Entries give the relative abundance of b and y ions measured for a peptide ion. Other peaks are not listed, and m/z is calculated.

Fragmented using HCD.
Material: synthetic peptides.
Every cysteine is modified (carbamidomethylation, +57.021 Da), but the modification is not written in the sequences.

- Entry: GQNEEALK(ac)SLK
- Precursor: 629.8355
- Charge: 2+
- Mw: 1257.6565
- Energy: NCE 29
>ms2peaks
'147.113': 150 (y(1)),
'186.087': 650 (b(2)),
'260.197': 70 (y(2)),
'300.130': 140 (b(3)),
'347.229': 420 (y(3)),
'429.173': 70 (b(4)),
'517.334': 410 (y(4)),
'537.295': 40 (y(9)++),
'558.215': 30 (b(5)),
'630.419': 380 (y(5)),
'701.456': 680 (y(6)),
'742.337': 20 (b(7)),
'830.498': 760 (y(7)),
'912.442': 10 (b(8)),
'959.541': 390 (y(8)),
'1073.584': 1000 (y(9))

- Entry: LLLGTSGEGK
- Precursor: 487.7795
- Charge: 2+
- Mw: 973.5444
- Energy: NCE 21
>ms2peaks
'204.134': 20 (y(2)),
'227.175': 650 (b(2)),
'340.259': 90 (b(3)),
'374.695': 130 (y(8)++),
'390.198': 10 (y(4)),
'397.281': 20 (b(4)),
'431.237': 40 (y(9)++),
'477.230': 30 (y(5)),
'578.278': 60 (y(6)),
'635.299': 390 (y(7)),
'748.384': 1000 (y(8)),
'861.468': 60 (y(9))

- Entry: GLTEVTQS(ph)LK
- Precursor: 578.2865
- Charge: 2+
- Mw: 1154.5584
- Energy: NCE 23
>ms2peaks
'147.113': 90 (y(1)),
'171.113': 270 (b(2)),
'260.197': 40 (y(2)),
'272.160': 300 (b(3)),
'401.203': 160 (b(4)),
'427.195': 160 (y(3)),
'442.710': 30 (y(7)++),
'493.234': 1000 (y(8)++),
'500.271': 240 (b(5)),
'549.776': 60 (y(9)++),
'555.254': 120 (y(4)),
'601.319': 60 (b(6)),
'656.302': 920 (y(5)),
'729.378': 30 (b(7)),
'755.370': 760 (y(6)),
'884.412': 390 (y(7)),
'985.460': 590 (y(8))

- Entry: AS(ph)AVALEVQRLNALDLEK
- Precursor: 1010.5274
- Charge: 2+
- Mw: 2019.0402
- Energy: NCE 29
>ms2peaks
'147.113': 400 (y(1)),
'276.155': 490 (y(2)),
'389.239': 1000 (y(3)),
'409.148': 60 (b(4)),
'504.266': 570 (y(4)),
'617.350': 260 (y(5)),
'649.875': 100 (y(11)++),
'688.388': 260 (y(6)),
'714.396': 80 (y(12)++),
'758.898': 140 (b(14)++),
'770.938': 160 (y(13)++),
'802.430': 210 (y(7)),
'806.457': 460 (y(14)++),
'855.991': 150 (y(15)++),
'891.510': 350 (y(16)++),
'915.515': 150 (y(8)),
'1071.616': 130 (y(9)),
'1199.674': 160 (y(10)),
'1298.743': 210 (y(11)),
'1427.785': 230 (y(12)),
'1516.788': 50 (b(14)),
'1540.869': 110 (y(13)),
'1611.906': 100 (y(14))

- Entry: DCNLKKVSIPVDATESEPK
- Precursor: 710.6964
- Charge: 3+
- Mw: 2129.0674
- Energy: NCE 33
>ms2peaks
'147.113': 70 (y(1)),
'187.108': 30 (y(3)++),
'244.166': 480 (y(2)),
'276.065': 390 (b(2)),
'373.208': 20 (y(3)),
'429.729': 20 (b(7)++),
'460.240': 190 (y(4)),
'473.245': 50 (b(8)++),
'529.787': 20 (b(9)++),
'536.761': 530 (y(10)++),
'578.313': 20 (b(10)++),
'589.283': 100 (y(5)),
'690.330': 160 (y(6)),
'759.382': 100 (b(6)),
'761.368': 250 (y(7)),
'858.450': 160 (b(7)),
'876.395': 870 (y(8)),
'945.482': 170 (b(8)),
'975.463': 350 (y(9)),
'1058.566': 240 (b(9)),
'1072.516': 1000 (y(10)),
'1272.632': 40 (y(12))

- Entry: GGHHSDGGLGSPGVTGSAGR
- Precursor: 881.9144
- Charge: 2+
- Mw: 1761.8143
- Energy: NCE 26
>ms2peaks
'232.140': 47 (y(2)),
'252.109': 267 (b(3)),
'303.178': 47 (y(3)),
'389.168': 535 (b(4)),
'447.231': 140 (y(5)),
'476.200': 244 (b(5)),
'548.279': 244 (y(6)),
'591.227': 674 (b(6)),
'648.248': 105 (b(7)),
'705.270': 105 (b(8)),
'756.363': 1000 (y(17)++),
'801.421': 756 (y(9)),
'818.354': 442 (b(9)),
'824.893': 860 (y(18)++),
'875.375': 209 (b(10)),
'888.453': 209 (y(10)),
'945.475': 535 (y(11)),
'962.407': 419 (b(11)),
'1058.559': 116 (y(12)),
'1115.580': 47 (y(13)),
'1172.602': 582 (y(14)),
'1215.550': 140 (b(14)),
'1287.629': 256 (y(15)),
'1374.661': 546 (y(16)),
'1511.720': 163 (y(17))

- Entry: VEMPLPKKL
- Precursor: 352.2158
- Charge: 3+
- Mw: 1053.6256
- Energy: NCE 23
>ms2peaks
'132.102': 110 (y(1)),
'229.118': 270 (b(2)),
'243.176': 80 (y(4)++),
'260.197': 150 (y(2)),
'299.718': 30 (y(5)++),
'348.244': 1000 (y(6)++),
'360.159': 80 (b(3)),
'388.292': 40 (y(3)),
'413.765': 750 (y(7)++),
'457.212': 90 (b(4)),
'478.286': 550 (y(8)++),
'485.345': 800 (y(4)),
'598.429': 120 (y(5)),
'695.481': 840 (y(6))

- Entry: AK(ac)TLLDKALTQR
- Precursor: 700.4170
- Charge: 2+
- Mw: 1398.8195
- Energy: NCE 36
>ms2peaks
'175.119': 400 (y(1)),
'242.150': 860 (b(2)),
'303.178': 50 (y(2)),
'343.198': 750 (b(3)),
'404.225': 200 (y(3)),
'456.282': 50 (b(4)),
'472.780': 50 (y(8)++),
'517.309': 210 (y(4)),
'529.322': 70 (y(9)++),
'579.846': 170 (y(10)++),
'588.346': 570 (y(5)),
'664.898': 150 (y(11)++),
'716.441': 970 (y(6)),
'831.468': 950 (y(7)),
'944.552': 890 (y(8)),
'1057.636': 530 (y(9)),
'1158.684': 1000 (y(10))

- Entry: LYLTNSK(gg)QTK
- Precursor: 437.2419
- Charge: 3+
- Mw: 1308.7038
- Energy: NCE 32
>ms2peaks
'147.113': 210 (y(1)),
'248.160': 270 (y(2)),
'277.155': 680 (b(2)),
'353.198': 60 (y(5)++),
'376.219': 240 (y(3)),
'410.220': 60 (y(6)++),
'460.743': 160 (y(7)++),
'491.286': 30 (b(4)),
'517.285': 60 (y(8)++),
'605.329': 30 (b(5)),
'618.357': 240 (y(4)),
'705.389': 610 (y(5)),
'819.432': 740 (y(6)),
'920.480': 1000 (y(7)),
'1033.564': 50 (y(8))